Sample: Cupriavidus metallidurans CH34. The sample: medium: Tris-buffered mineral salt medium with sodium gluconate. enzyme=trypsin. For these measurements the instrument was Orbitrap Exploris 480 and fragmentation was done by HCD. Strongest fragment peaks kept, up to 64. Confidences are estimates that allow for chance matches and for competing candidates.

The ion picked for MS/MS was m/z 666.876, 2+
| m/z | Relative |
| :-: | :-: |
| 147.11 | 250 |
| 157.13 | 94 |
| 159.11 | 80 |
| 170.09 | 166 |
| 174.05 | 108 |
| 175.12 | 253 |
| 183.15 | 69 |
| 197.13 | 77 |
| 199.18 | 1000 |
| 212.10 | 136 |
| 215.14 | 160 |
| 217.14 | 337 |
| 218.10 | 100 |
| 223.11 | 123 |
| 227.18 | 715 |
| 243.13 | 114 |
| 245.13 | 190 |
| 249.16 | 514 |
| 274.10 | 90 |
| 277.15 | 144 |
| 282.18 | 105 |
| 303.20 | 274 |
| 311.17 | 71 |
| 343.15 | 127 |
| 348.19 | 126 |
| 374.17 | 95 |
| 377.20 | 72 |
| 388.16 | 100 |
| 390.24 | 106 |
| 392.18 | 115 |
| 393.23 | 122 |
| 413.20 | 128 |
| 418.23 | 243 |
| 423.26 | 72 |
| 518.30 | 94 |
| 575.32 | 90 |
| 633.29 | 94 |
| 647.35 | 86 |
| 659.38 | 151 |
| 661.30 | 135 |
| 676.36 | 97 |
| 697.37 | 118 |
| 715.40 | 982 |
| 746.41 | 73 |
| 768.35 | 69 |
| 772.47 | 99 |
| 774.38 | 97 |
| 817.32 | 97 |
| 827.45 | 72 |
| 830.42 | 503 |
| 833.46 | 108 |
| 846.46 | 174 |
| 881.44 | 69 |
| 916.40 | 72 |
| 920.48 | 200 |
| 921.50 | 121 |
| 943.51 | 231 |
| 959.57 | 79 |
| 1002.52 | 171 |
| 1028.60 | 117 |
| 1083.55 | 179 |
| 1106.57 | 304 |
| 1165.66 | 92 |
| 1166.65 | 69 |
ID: LLYIDPTVDGVK
Certainty: near certain
Formula: C62H101N13O19; Calculated mass: 1331.7337 Da; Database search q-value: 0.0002; Protein match: serine-type D-Ala-D-Ala carboxypeptidase (dac, Q1LRW5); Residues whose order the peaks leave open: D5-P6, T7-V8, G10-V11
Ion assignments: a2 = 199.18, b6 = 715.40, b2 = 227.18, int. LY-CO = 249.16, y8 = 830.42, y10 = 1106.57, y3 = 303.20, y1 = 147.11, y4 = 418.23, y9 = 943.51, int. LY = 277.15, int. DPTV = 413.20, int. YID = 392.18, b3 = 390.24